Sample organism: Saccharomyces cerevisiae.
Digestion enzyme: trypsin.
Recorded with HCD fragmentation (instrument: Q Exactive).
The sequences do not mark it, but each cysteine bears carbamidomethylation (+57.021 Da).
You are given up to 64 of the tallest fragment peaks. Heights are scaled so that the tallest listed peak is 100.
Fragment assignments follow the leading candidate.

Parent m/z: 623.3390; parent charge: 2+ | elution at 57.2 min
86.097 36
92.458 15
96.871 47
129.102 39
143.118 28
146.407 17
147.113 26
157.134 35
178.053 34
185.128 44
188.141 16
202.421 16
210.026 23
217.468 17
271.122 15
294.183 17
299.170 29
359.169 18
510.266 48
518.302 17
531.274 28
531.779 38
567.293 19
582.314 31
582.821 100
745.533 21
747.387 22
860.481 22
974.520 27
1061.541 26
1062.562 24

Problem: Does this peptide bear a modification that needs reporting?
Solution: No, there is none to report.

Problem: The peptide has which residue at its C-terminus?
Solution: Lysine, written K.

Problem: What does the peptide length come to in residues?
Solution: Peptide length = 11 residues.

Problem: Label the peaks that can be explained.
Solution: 86.097: immonium L/I | 129.102: y1-18 | 147.113: y1 | 157.134: a2 | 185.128: b2 | 531.274: y9(2+) | 747.387: y6 | 860.481: y7 | 974.520: y8 | 1061.541: y9

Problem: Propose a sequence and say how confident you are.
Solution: LASNLDEEKVK
Conf.: 99%

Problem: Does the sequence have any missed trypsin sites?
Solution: The enzyme failed to cut after K9, giving a count of 1.